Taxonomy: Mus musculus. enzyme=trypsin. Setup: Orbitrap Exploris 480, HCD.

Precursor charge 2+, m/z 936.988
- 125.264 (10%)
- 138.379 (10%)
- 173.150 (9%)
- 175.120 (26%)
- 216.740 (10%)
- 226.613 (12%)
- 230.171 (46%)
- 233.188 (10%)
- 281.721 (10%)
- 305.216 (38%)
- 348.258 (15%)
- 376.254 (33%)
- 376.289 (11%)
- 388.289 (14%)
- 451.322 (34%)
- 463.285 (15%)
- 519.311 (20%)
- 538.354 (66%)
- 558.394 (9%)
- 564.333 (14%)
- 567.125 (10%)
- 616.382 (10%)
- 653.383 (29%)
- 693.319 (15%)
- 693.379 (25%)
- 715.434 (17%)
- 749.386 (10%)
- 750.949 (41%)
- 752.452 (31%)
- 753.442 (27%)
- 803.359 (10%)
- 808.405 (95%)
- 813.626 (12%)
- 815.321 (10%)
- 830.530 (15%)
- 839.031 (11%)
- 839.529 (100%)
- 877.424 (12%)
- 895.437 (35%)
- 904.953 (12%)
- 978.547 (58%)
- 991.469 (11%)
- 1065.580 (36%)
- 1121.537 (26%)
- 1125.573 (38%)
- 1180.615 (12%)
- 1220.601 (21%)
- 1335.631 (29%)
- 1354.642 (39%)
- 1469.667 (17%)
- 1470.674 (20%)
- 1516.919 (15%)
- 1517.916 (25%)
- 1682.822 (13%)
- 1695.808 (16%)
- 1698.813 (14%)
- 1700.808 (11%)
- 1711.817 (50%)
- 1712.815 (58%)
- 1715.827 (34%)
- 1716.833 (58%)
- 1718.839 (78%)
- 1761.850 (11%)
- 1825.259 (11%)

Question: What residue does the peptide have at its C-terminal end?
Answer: Lysine, symbol K.

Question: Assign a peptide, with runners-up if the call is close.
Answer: (+304.21)-ASTEDSPEVDSK(+304.21), probability 90%

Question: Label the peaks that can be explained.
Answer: 305.22 whole tag | 348.26 a_1 | 376.25 b_1 | 451.32 y_1 | 463.29 b_2 | 538.35 y_2 | 564.33 b_3 | 653.38 y_3 | 693.38 b_4 | 752.45 y_4 | 808.41 b_5 | 877.42 b_6-H2O | 895.44 b_6 | 978.55 y_6 | 1065.58 y_7 | 1121.54 b_8 | 1180.62 y_8 | 1220.60 b_9 | 1335.63 b_10
Probable co-eluting peptide: (+304.21)-VDNDENEHQLSLR, charge 2, m/z 936.98; its peaks: 175.12 y_1 | 519.31 b_2 | 616.38 y_5 | 753.44 y_6 | 991.47 b_6 | 1125.57 y_9 | 1354.64 y_11 | 1469.67 y_12